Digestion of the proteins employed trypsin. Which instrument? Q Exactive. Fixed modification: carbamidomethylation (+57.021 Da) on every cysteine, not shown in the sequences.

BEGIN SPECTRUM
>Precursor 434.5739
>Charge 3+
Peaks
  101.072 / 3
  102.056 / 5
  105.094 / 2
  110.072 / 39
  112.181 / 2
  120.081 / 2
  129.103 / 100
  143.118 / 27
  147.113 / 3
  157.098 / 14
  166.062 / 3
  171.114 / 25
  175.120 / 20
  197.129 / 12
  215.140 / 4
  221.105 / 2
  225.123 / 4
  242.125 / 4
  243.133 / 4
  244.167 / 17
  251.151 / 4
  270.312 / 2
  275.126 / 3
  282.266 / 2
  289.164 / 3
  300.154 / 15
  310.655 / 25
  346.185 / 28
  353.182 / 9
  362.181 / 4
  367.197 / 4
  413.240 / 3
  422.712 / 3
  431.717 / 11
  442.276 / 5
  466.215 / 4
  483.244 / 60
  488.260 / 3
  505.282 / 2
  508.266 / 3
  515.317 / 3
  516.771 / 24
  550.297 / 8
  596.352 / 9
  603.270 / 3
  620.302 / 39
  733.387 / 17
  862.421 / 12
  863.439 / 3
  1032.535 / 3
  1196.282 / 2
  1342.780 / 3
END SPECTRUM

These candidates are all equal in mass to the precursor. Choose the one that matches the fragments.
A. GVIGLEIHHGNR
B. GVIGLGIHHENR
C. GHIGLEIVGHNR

A, i.e. GVIGLEIHHGNR. Matching the b and y ions to the spectrum gives 14 for A, 8 for B and 4 for C.

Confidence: near certain
Fragment ions: 102.056: immonium E; 110.072: immonium H; 129.103: a2; 143.118: int. IG-28; 157.098: b2; 171.114: int. IG; 175.120: y1; 215.140: int. LE-28; 225.123: int. LE-18; 242.125: y4^2+; 243.133: int. LE; 251.151: int. IH; 275.126: int. HH; 289.164: y2; 300.154: int. GLE; 310.655: y5^2+; 346.185: y3; 367.197: y6^2+; 413.240: int. IGLE; 422.712: y7-18^2+; 431.717: y7^2+; 466.215: y4-17; 483.244: y4; 488.260: y8^2+; 516.771: y9^2+; 603.270: y5-17; 620.302: y5; 733.387: y6; 1032.535: y9